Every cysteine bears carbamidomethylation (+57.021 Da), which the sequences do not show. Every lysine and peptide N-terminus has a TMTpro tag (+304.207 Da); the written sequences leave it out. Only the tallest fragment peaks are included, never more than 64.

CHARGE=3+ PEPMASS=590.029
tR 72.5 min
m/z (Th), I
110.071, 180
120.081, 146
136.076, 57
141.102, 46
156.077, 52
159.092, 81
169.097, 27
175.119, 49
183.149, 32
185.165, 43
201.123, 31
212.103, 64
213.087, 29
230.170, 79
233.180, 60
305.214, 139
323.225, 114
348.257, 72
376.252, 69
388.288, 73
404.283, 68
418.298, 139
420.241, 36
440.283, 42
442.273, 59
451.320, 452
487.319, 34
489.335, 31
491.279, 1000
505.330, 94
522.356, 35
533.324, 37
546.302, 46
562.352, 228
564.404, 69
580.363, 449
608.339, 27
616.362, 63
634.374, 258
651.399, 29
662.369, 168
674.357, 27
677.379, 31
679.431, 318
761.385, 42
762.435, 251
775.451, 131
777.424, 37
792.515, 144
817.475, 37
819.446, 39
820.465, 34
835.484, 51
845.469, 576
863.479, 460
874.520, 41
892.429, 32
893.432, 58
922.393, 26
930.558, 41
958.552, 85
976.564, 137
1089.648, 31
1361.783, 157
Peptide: LSEQTLLVEK (0.99)
Calculated monoisotopic mass: 1767.0639 Da | Share of listed intensity explained: 51% | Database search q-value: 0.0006 | Protein's organism: Rattus norvegicus | Observed mass: 1767.065 Da
Peaks accounted for: {"whole tag": 305.214, "b1": 418.298, "y1": 451.320, "b2-H2O": 487.319, "b2": 505.330, "y2-H2O": 562.352, "y2": 580.363, "b3-H2O": 616.362, "b3": 634.374, "y3": 679.431, "b4": 762.435, "y4": 792.515, "a5": 835.484, "b5-H2O": 845.469, "b5": 863.479, "b6-H2O": 958.552, "b6": 976.564, "b7": 1089.648}

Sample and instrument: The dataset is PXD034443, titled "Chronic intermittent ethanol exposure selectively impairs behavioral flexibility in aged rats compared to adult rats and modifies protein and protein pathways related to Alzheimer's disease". The sample analysed here came from Rattus norvegicus. Sample conditions: material: hippocampus; time: aged (70 weeks old at start); tmt mix: ethanol gavage and water gavage rats; fraction: 4. The digestion used trypsin. Note that the instrument was Q Exactive HF.